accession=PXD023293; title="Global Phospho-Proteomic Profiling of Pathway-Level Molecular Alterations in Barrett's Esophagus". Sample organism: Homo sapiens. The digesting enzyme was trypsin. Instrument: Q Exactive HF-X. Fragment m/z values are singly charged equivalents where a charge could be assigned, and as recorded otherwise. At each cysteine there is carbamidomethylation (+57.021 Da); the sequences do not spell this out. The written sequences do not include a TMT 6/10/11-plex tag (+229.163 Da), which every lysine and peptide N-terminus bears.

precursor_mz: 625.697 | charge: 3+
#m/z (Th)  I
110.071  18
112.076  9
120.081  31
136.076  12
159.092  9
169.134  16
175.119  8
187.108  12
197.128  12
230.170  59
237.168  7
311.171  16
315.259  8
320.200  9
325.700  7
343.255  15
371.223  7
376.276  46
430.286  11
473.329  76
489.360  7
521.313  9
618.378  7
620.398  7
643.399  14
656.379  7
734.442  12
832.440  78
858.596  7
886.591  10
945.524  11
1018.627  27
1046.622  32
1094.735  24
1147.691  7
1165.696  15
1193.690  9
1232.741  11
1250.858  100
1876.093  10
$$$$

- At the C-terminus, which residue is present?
  It is lysine (K).

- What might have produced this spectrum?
  SLWTDIPVNFPK 0.95

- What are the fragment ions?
  imm. F 120.081; imm. W 159.092; cleaved tag 230.170; y2++ 237.168; int(PVN) 311.171; y1 376.276; b2 430.286; y2 473.329; y3 620.398; y4 734.442; b5 832.440; b6 945.524

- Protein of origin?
  Galactocerebrosidase (GALC, P54803), residues 649 to 660.